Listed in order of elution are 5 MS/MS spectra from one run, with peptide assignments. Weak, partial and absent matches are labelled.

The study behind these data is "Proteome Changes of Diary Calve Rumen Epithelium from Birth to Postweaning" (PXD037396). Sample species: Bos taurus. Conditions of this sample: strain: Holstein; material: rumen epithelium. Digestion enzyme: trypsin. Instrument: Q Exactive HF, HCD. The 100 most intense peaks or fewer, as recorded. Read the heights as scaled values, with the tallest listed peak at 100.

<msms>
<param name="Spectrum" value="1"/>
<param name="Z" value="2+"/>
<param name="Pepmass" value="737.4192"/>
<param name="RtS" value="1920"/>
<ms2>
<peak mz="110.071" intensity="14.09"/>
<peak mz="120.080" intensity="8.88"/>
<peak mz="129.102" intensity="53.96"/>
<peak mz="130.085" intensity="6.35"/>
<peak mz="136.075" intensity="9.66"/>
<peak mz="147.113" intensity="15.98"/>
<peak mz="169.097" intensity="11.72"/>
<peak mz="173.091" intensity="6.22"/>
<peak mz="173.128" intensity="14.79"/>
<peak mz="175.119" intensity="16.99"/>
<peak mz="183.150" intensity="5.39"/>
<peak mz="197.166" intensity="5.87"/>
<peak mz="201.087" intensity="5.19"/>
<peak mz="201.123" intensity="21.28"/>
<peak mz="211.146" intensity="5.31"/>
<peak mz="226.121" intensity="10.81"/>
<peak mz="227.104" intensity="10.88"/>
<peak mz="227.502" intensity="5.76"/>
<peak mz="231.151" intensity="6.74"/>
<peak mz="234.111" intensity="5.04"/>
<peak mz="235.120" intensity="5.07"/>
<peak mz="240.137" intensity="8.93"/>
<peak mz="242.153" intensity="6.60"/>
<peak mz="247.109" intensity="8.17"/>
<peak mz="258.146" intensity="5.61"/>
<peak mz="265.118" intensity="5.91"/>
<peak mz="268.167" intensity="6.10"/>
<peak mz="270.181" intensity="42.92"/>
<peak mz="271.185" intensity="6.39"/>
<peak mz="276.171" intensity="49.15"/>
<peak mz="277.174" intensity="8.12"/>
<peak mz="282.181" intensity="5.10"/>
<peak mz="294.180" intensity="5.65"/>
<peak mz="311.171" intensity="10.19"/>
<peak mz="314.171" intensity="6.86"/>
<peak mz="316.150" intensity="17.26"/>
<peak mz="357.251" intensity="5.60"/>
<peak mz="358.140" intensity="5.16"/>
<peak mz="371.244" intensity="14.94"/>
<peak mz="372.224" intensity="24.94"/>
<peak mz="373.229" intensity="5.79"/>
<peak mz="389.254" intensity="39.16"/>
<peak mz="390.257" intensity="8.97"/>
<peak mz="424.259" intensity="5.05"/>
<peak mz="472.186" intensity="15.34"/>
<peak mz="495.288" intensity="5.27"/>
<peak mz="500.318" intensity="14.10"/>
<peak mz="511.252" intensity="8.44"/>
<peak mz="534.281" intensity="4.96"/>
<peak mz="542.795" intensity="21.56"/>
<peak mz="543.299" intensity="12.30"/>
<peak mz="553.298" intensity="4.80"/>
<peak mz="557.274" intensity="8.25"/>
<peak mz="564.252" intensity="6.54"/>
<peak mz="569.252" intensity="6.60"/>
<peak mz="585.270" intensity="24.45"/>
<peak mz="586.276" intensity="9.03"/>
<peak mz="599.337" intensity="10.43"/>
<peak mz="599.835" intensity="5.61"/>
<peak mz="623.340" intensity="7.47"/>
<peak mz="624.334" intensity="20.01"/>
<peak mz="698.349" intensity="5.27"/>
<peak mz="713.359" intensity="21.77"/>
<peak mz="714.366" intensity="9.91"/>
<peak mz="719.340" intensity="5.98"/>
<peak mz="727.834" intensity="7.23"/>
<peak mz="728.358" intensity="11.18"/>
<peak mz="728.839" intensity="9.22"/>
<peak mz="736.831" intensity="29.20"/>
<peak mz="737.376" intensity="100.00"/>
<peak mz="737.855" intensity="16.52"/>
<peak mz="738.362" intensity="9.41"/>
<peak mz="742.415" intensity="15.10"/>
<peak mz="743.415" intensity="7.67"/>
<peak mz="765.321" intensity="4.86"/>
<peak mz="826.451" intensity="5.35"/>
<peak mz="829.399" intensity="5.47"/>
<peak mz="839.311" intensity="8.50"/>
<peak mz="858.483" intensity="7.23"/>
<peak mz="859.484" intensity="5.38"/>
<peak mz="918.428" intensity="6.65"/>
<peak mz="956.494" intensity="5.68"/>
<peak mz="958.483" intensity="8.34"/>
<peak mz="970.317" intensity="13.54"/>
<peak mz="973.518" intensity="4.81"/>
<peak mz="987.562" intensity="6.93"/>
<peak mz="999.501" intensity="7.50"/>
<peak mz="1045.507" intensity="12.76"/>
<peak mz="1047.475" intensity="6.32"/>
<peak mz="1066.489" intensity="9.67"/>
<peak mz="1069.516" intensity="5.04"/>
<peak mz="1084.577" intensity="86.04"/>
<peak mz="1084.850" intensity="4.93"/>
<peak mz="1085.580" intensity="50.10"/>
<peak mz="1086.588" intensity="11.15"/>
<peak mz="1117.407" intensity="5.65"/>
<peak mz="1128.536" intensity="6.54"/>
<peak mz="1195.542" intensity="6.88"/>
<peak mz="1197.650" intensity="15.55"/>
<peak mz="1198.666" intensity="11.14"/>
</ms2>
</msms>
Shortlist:
* FKLPEMNIKPQK via the M+1 peak (0.99)
Modifications: none | Chemical formula: C68H113N17O17S | Taxon: Bos taurus
What each peak is:
ion	m/z
y1+	147.113
y3+	372.224
y4+	500.318
y7+	858.483
y9+	1084.577
y9++	542.795
y10++	599.337
b2+	276.171
b3+	389.254
b8+	973.518
y1-H2O+	129.102
y1-NH3+	130.085
y2-NH3+	258.146
y9-NH3++	534.281
b3-H2O+	371.244
b8-NH3+	956.494
int. PEM	358.140
int. PEMN	472.186
int. PEMNI	585.270
F immonium	120.080
b2+ isotope	277.174
y3+ isotope	373.229
b3+ isotope	390.257
y9++ isotope	543.299
int. PEMNI isotope	586.276
y10++ isotope	599.835
y7+ isotope	859.484
y9+ isotope	1085.580
y9+ 2nd isotope	1086.588

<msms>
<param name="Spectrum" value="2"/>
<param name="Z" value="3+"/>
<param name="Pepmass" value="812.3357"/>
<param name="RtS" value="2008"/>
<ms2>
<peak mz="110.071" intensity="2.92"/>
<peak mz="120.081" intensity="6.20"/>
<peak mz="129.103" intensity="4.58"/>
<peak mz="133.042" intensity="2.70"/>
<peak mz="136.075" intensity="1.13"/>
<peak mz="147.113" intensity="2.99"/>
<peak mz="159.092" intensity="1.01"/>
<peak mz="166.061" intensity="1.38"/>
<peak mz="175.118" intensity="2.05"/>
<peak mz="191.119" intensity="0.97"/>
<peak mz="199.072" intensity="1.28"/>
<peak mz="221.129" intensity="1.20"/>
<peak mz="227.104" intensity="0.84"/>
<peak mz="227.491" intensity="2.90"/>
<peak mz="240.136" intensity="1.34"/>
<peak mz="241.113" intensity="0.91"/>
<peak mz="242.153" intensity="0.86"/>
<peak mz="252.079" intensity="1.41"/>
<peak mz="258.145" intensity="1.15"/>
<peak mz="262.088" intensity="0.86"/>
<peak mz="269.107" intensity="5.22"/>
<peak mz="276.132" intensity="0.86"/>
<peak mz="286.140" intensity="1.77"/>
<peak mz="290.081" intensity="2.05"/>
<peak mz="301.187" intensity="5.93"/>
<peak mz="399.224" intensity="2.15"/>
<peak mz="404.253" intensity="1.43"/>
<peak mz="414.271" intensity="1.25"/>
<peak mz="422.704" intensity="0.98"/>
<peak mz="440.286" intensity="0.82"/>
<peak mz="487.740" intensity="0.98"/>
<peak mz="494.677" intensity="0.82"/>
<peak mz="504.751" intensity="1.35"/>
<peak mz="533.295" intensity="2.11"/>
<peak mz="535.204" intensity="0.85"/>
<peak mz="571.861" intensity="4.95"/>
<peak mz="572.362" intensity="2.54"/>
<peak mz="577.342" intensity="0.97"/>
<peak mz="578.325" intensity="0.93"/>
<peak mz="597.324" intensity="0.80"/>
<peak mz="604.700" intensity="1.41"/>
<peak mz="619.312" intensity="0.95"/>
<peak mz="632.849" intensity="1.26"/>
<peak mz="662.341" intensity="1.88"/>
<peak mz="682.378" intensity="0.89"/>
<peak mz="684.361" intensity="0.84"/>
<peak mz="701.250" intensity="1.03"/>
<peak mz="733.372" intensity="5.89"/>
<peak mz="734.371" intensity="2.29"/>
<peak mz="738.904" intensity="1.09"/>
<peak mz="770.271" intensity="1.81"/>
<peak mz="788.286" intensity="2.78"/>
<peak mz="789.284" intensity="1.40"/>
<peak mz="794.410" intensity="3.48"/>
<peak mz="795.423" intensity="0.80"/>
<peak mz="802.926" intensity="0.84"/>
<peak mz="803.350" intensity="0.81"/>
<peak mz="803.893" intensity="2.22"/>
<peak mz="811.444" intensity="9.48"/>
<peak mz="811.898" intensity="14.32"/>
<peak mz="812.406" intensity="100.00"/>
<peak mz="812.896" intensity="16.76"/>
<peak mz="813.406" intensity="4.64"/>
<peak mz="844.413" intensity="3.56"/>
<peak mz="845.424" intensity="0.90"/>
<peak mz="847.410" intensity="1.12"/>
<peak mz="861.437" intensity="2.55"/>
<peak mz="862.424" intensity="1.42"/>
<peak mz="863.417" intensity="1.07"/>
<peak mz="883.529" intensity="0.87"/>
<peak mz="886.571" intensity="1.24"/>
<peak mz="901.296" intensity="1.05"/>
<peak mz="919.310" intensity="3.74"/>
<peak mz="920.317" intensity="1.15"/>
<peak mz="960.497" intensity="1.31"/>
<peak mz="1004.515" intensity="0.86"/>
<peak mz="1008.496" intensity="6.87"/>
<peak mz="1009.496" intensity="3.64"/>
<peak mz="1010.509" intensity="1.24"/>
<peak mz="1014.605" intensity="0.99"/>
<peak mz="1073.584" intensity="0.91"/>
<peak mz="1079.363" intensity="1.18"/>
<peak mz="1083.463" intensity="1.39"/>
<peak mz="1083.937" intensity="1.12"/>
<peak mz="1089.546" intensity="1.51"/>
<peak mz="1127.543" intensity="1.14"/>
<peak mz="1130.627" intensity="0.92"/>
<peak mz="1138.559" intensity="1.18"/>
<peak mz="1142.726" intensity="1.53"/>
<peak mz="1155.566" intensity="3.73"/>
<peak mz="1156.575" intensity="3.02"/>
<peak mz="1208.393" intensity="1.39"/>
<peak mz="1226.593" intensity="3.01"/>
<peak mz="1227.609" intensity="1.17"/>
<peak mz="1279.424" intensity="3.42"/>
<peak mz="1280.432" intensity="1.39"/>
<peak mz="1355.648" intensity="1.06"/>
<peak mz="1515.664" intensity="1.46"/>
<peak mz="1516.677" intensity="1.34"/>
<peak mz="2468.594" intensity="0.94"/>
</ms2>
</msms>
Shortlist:
* MHGNTC(cam)SMC(cam)EAFFQAEEKEK via the M+1 peak (0.99)
Modifications: carbamidomethylation on C6 and carbamidomethylation on C9 | Chemical formula: C100H152N28O35S4 | Taxon: Bos taurus
What each peak is:
ion	m/z
y1+	147.113
y3+	404.253
y4+	533.295
y5+	662.341
y6+	733.372
y7+	861.437
y8+	1008.496
y8++	504.751
y9+	1155.566
y10+	1226.593
y11+	1355.648
y12+	1515.664
y18++	1083.463
b2+	269.107
b6+	701.250
b7+	788.286
b8+	919.310
b9+	1079.363
b10+	1208.393
b10++	604.700
b11+	1279.424
y1-H2O+	129.103
y2-H2O+	258.145
y7-NH3+	844.413
y7-NH3++	422.704
y9-NH3+	1138.559
b7-H2O+	770.271
b8-H2O+	901.296
a2+	241.113
int. TC(cam)	262.088
int. FQ	276.132
int. C(cam)E	290.081
H immonium	110.071
F immonium	120.081
C(cam) immonium	133.042
y6+ isotope	734.371
b7+ isotope	789.284
y7-NH3+ isotope	845.424
b8+ isotope	920.317
y8+ isotope	1009.496
y9+ isotope	1156.575
b11+ isotope	1280.432
y12+ isotope	1516.677

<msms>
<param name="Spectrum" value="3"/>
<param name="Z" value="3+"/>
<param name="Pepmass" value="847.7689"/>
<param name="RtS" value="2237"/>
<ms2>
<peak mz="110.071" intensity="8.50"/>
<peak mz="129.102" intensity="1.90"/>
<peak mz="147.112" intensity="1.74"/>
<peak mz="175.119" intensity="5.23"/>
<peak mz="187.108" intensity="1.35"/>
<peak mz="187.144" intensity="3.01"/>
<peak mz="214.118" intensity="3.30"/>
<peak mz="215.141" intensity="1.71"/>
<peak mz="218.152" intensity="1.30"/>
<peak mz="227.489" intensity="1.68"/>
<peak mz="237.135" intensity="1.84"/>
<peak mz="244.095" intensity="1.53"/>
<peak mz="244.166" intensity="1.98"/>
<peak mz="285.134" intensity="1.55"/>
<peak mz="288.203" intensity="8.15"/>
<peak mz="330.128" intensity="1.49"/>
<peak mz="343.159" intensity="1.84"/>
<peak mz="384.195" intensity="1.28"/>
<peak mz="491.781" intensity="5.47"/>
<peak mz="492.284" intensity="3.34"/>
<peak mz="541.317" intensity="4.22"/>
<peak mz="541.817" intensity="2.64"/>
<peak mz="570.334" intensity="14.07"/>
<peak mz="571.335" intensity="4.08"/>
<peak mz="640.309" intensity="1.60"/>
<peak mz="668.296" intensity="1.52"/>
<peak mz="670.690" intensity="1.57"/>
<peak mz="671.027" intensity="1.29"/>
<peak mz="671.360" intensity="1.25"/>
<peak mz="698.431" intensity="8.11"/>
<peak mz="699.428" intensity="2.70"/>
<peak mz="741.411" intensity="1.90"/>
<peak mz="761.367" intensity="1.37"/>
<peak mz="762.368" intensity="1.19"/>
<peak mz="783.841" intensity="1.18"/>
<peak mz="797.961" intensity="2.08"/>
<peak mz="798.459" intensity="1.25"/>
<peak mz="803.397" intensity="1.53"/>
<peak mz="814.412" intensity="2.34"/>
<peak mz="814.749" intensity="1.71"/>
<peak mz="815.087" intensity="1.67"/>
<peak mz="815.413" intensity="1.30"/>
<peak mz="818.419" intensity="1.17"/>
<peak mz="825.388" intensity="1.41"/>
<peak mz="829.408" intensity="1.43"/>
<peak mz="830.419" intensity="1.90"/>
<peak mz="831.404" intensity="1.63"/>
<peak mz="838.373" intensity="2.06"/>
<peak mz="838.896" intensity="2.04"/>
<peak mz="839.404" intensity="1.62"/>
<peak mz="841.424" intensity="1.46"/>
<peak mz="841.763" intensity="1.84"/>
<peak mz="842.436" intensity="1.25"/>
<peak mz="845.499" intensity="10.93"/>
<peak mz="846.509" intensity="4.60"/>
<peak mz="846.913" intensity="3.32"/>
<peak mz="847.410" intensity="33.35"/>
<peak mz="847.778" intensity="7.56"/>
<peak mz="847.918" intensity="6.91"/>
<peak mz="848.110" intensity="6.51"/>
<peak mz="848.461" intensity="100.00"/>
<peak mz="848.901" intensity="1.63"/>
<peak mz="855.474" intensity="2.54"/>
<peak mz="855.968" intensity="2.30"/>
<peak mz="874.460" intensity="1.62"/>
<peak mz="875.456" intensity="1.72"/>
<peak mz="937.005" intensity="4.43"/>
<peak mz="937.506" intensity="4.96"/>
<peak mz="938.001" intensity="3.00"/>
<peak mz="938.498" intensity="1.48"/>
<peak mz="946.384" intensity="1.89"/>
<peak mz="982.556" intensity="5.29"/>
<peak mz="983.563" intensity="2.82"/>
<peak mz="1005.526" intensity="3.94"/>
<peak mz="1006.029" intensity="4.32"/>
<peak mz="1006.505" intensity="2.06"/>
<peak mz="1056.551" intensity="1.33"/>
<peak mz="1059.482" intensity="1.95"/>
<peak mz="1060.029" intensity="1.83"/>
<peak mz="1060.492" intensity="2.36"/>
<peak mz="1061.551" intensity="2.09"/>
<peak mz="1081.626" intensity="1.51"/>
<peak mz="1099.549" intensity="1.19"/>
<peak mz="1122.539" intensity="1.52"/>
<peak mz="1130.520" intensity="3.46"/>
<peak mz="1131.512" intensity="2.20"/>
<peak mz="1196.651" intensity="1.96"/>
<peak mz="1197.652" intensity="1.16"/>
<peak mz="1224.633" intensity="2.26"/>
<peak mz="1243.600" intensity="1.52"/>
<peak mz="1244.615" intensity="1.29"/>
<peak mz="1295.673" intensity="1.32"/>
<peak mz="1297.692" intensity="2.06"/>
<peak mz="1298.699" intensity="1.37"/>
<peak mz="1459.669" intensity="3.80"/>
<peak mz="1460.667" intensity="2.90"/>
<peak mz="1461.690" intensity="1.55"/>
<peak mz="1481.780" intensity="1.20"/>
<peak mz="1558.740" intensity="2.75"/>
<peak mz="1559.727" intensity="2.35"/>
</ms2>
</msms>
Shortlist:
* VNESTHYDLALTDVHFKPGQIR via the M+1 peak (0.99)
Modifications: none | Chemical formula: C113H174N32O35 | Taxon: Bos taurus
What each peak is:
ion	m/z
y1+	175.119
y2+	288.203
y5+	570.334
y6+	698.431
y7+	845.499
y8+	982.556
y8++	491.781
y9+	1081.626
y9++	541.317
y10+	1196.651
y11+	1297.692
y13++	741.411
y14++	797.961
y15++	855.474
y16++	937.005
y17++	1005.526
y19++	1099.549
y21+++	814.412
b2+	214.118
b3+	343.159
b6+	668.296
b8+	946.384
b9+	1059.482
b10+	1130.520
b11+	1243.600
b13+	1459.669
b14+	1558.740
a6+	640.309
precursor-H2O+++	841.424
int. LT-CO	187.144
int. LT	215.141
int. VH	237.135
int. NE	244.095
int. HF	285.134
H immonium	110.071
y8++ isotope	492.284
y9++ isotope	541.817
y5+ isotope	571.335
y6+ isotope	699.428
y14++ isotope	798.459
y21+++ isotope	814.749
y21+++ 2nd isotope	815.087
precursor-H2O+++ isotope	841.763
y7+ isotope	846.509
y16++ isotope	937.506
y16++ 2nd isotope	938.001
y16++ 3rd isotope	938.498
y8+ isotope	983.563
y17++ isotope	1006.029
b9+ isotope	1060.492
y10+ isotope	1197.652
y11+ isotope	1298.699
b13+ isotope	1460.667

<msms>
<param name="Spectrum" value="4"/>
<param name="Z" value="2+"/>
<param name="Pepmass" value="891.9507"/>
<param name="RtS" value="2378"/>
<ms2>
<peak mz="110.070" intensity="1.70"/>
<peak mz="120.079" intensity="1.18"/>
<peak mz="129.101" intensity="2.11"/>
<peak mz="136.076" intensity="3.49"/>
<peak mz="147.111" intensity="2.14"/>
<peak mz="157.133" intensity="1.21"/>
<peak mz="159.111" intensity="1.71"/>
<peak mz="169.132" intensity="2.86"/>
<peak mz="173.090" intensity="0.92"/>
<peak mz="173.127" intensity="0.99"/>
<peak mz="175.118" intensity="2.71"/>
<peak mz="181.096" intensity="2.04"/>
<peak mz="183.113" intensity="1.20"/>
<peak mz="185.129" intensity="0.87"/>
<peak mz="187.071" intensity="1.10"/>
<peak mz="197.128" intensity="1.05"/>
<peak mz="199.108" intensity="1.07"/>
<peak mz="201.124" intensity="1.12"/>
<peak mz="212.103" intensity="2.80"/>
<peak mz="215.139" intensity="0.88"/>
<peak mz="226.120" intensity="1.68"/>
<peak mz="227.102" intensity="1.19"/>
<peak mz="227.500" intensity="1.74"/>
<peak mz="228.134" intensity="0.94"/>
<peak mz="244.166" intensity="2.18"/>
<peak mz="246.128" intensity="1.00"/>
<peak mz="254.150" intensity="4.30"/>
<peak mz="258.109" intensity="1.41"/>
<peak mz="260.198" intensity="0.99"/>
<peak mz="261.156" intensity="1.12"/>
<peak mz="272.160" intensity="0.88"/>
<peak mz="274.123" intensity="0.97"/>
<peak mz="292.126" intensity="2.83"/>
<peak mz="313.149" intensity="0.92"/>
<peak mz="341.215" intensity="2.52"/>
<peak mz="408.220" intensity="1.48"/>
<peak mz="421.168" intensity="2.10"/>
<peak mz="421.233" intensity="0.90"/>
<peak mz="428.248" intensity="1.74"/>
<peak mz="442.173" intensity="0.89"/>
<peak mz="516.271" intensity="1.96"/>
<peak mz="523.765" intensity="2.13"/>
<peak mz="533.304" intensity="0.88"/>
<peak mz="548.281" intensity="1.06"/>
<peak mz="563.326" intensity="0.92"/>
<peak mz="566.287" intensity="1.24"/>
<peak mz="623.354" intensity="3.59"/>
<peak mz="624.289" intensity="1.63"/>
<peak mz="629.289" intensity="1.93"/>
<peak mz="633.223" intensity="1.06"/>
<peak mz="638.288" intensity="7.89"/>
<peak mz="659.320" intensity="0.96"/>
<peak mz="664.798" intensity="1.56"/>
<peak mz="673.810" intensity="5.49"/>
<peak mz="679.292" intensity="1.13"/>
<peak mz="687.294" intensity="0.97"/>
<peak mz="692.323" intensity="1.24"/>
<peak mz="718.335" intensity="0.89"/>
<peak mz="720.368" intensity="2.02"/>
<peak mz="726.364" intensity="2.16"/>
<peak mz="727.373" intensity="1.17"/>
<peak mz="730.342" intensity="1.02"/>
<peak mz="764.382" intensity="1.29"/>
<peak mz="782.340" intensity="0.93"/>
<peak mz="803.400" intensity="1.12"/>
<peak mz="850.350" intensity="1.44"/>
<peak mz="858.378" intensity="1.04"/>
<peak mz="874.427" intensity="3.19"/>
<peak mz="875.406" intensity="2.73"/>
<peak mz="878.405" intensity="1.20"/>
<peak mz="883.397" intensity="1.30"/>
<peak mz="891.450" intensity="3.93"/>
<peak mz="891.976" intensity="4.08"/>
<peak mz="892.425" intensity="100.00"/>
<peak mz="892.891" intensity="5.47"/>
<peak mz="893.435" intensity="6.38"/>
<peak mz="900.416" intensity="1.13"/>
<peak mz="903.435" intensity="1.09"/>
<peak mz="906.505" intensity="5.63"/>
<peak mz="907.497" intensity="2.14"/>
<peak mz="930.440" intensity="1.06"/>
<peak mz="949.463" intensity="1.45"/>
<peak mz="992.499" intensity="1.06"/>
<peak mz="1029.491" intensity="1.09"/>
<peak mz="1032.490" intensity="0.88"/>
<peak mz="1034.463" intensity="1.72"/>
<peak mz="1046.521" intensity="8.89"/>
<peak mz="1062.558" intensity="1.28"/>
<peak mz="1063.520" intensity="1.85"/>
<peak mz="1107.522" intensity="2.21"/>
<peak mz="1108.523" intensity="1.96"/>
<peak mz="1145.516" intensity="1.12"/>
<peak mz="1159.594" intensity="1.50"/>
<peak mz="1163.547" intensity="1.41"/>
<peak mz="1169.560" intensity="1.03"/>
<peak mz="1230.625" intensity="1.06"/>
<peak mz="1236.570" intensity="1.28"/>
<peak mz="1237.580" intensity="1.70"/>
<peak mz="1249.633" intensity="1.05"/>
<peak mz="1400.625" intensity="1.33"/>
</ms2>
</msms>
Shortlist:
* YQELSVALDSSN(deam)LTNK (0.75)
* YQELSVALDSSNLTN(deam)K (0.05)
Same sequence; the site is what is uncertain.
What each peak is for the leading candidate:
ion	m/z
y1+	147.111
y2+	261.156
y7+	764.382
y9+	992.499
y10+	1063.520
y12+	1249.633
b2+	292.126
b3+	421.168
b6+	720.368
y10-NH3+	1046.521
y10-NH3++	523.765
b2-H2O+	274.123
Y immonium	136.076

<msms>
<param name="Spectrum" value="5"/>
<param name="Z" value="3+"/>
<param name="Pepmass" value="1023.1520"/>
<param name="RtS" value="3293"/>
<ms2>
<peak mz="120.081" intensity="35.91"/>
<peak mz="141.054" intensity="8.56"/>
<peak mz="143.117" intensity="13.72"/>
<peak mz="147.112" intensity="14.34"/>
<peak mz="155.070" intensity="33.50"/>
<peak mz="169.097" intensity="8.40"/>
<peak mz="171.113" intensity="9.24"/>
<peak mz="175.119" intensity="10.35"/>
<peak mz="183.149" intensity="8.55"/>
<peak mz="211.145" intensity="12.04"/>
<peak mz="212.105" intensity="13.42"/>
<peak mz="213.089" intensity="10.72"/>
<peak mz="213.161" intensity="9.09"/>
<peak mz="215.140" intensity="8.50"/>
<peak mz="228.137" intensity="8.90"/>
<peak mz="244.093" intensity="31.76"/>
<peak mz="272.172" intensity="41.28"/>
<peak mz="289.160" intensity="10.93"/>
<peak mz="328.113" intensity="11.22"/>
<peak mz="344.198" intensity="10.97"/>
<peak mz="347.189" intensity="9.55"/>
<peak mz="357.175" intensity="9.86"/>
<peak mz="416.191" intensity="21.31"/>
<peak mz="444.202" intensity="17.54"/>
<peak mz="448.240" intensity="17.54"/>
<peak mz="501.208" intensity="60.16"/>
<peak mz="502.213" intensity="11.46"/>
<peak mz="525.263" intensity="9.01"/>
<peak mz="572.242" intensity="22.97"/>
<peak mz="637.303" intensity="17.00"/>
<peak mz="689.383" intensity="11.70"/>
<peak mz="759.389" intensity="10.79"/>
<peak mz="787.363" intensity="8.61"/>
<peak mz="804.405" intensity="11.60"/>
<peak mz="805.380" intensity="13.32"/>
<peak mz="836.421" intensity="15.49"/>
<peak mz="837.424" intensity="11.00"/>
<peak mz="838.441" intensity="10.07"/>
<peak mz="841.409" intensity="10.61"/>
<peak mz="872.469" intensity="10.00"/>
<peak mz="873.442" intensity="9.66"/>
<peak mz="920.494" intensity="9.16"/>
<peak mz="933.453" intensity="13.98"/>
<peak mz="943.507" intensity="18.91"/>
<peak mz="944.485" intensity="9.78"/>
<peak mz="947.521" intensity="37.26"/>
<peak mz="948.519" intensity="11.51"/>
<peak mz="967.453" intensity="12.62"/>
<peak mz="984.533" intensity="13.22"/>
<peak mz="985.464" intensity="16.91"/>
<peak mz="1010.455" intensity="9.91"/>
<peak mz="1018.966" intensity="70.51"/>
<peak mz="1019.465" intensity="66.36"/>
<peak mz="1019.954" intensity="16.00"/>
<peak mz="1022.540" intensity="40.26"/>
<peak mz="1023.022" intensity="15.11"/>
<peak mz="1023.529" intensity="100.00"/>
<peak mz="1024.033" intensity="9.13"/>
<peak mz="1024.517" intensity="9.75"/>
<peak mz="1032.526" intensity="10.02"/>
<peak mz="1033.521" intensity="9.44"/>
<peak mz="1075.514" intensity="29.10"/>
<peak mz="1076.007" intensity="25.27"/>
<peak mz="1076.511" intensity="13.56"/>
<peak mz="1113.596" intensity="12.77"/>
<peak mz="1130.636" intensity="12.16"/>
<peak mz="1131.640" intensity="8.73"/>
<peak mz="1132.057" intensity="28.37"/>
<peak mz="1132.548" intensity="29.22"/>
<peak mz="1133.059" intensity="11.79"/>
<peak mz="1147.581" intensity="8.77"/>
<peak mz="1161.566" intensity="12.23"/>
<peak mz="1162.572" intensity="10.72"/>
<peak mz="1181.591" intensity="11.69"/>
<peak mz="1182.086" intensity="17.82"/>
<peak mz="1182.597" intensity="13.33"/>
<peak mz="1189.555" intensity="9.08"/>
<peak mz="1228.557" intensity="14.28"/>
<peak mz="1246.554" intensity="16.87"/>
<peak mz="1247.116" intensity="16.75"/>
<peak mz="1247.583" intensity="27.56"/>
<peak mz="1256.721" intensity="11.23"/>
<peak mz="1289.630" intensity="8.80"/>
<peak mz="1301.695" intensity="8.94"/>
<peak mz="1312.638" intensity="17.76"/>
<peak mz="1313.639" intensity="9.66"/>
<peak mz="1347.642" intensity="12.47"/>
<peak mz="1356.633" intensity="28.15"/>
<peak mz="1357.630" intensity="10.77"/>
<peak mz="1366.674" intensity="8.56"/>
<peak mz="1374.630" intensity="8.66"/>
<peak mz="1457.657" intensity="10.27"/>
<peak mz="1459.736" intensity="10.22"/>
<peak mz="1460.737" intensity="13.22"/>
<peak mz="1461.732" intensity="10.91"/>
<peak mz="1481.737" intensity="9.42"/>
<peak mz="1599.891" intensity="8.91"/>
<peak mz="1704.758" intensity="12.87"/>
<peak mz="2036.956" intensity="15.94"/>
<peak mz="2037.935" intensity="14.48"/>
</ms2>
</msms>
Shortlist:
* GGELSMMVLLPDEVDGLQEVEDQLTAEK with a sodium ion in place of a proton (+21.982 Da) (unlocalised) (0.90)
What each peak is:
ion	m/z
y1+	147.112
y3+	347.189
y4+	448.240
y6+	689.383
y7+	804.405
y8+	933.453
y9+	1032.526
y10+	1161.566
y11+	1289.630
y13+	1459.736
y18+	2036.956
y18++	1018.966
y19++	1075.514
y20++	1132.057
y21++	1181.591
y22++	1247.116
y23++	1312.638
b3+	244.093
b4+	357.175
b5+	444.202
y18-NH3++	1010.455
y24-NH3++	1347.642
b8-H2O+	787.363
int. MVL	344.198
y18++ isotope	1019.465
y9+ isotope	1033.521
y19++ isotope	1076.007
y19++ 2nd isotope	1076.511
y10+ isotope	1162.572
y21++ isotope	1182.086
y21++ 2nd isotope	1182.597
y13+ isotope	1460.737
y13+ 2nd isotope	1461.732